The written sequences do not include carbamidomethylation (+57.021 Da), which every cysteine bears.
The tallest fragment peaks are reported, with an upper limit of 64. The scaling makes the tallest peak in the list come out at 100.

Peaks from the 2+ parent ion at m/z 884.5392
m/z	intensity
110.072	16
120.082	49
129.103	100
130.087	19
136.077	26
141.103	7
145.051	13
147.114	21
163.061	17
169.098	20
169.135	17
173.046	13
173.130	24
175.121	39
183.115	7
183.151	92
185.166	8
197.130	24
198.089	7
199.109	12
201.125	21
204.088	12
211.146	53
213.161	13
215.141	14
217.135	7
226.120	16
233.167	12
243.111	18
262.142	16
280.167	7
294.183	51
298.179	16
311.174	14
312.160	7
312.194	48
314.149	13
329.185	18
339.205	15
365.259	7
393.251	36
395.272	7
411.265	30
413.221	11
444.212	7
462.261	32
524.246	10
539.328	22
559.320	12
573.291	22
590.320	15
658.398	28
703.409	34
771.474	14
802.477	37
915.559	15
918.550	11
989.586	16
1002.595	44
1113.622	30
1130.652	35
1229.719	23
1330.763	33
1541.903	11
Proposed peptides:
- KVPITVQSIVIQSLN(+0.98)K: 99%
Modifications: deamidation on N15
Molecular formula: C80H142N20O24
Error: +7.5 ppm
Intensity explained: 48%
Backbone bonds with an ion: 11 of 15
Protein match: Tectonic-1 (TCTN1, Q2MV58)
Order taken from the database: K1-I4, S13-L14
Annotation: 147.114 y1, 262.142 y2, 462.261 y4, 590.320 y5, 703.409 y6, 802.477 y7, 915.559 y8, 1002.595 y9, 1130.652 y10, 1229.719 y11, 1330.763 y12, 129.103 y1-H2O, 130.087 y1-NH3, 573.291 y5-NH3, 1113.622 y10-NH3, 211.146 b2-NH3, 294.183 internal PIT-H2O, 311.174 internal TVQ-H2O, 312.194 internal PIT, 329.185 internal TVQ, 411.265 internal VPIT, 444.212 internal QSLN(+0.98)

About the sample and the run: The origin of the sample is Homo sapiens. Proteins were subjected to digestion with trypsin. The technique used to fragment the peptides was HCD.